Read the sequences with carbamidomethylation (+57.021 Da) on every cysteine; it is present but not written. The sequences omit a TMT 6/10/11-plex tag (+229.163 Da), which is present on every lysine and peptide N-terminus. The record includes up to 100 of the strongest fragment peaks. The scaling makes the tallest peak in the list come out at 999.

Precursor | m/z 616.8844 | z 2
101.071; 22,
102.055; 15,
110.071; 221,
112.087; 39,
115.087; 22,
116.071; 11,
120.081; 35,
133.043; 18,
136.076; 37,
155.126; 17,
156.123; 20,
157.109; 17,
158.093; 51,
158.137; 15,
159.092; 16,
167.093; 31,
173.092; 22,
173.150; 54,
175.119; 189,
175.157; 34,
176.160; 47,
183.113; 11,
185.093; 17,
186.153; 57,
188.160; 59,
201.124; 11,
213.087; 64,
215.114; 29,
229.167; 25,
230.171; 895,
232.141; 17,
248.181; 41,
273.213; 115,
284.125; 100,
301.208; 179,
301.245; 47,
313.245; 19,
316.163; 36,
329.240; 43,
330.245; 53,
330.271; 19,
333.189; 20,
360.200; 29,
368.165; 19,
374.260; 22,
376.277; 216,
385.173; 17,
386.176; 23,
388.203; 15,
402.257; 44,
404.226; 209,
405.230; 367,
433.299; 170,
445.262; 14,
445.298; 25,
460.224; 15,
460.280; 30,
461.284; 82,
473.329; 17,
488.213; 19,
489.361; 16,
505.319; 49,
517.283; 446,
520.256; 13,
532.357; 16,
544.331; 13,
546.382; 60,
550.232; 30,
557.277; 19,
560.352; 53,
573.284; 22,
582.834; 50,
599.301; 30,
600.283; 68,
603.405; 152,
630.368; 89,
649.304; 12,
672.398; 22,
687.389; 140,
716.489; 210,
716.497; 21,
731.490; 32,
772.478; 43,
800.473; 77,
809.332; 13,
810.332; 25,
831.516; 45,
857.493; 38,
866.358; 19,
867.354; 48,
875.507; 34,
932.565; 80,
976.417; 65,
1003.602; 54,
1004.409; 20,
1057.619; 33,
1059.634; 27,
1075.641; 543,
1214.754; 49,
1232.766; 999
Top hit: ATDLGLGK, 99%
Mods: only the fixed ones
Chemical formula: C49[13C]8H99N11[15N]2O16
Calculated mass: 1231.7542 Da
Explained intensity: 51%
Bond coverage: 7 of 7
From protein: Proton-coupled zinc antiporter SLC30A9, mitochondrial (SLC30A9, Q6PML9)
Annotation:
376.28: y(1)
433.30: y(2)
546.38: y(3)
603.41: y(4)
716.49: y(5)
831.52: y(6)
932.57: y(7)
301.21: b(1)
402.26: b(2)
517.28: b(3)
630.37: b(4)
687.39: b(5)
800.47: b(6)
857.49: b(7)
273.21: a(1)
374.26: a(2)
772.48: a(6)
1232.77: precursor
230.17: cleaved tag

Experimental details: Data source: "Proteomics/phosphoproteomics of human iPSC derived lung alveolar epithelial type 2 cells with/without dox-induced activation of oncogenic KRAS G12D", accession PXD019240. The sample derives from Homo sapiens. Sample details: strain: iPSC line with NKX2-1 GFP and SFTPC tdTomato reporters; material: iPSC-derived alveolar epithelial type 2 cells; genotype: doxycycline-inducible KRAS G12D in AAVS1; extract: whole proteome; tmt mix: doxycycline vs vehicle. Protease used: trypsin. Which instrument? Q Exactive HF-X. Note that fragments of known charge are reported as if singly charged.